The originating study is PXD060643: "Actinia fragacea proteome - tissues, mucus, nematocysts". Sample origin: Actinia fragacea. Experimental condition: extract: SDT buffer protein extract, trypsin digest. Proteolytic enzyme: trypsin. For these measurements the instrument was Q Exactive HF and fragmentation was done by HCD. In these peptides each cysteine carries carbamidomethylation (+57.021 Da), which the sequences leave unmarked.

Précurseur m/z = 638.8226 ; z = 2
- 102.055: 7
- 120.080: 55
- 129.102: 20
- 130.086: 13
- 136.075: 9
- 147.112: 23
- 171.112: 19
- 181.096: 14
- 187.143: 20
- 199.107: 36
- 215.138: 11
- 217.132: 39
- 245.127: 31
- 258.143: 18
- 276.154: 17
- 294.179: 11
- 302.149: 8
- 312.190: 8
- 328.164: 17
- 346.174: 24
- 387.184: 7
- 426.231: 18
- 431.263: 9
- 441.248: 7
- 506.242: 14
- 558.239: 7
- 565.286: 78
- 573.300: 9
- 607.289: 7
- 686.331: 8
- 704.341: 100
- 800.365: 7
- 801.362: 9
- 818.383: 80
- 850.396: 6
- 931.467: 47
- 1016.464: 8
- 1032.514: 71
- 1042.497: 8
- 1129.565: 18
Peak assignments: 704.341 = y6+, 818.383 = y7+, 565.286 = y10++, 1032.514 = y9+, 120.080 = imm. F, 931.467 = y8+, 217.132 = a2+, 199.107 = int. PT, 245.127 = b2+, 346.174 = b3+, 147.112 = y1+, 187.143 = int. TI-CO, 129.102 = y1-H2O+, 171.112 = int. PT-CO, 1129.565 = y10+, 258.143 = y2-H2O+, 426.231 = int. PTIN, 276.154 = y2+, 328.164 = b3-H2O+, 506.242 = y4+, 181.096 = int. PT-H2O, 130.086 = y1-NH3+, 294.179 = int. PTI-H2O, 215.138 = int. TI, 573.300 = b5+, 801.362 = y7-NH3+, 686.331 = y6-H2O+, 312.190 = int. PTI, 607.289 = y5+, 387.184 = y3-H2O+, 441.248 = b4-H2O+, 558.239 = int. PTTEE, 102.055 = imm. E
Best hit: FPTINPTTEEK
Confidence in the match: 99%
Close rivals: none
Modified residues: none | Molecular formula: C57H89N13O20 | Theoretical neutral mass: 1275.6347 Da | Mass error: -3.2 ppm | Bonds covered: 9 of 10 | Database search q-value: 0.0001 | Protein match: Retinal dehydrogenase 1-like (LOC116289168, A0A6P8HH62) | Protein positions: 26-36 | Peptide ends: one end was not made by the enzyme | Residues the ladder does not order: T8-E9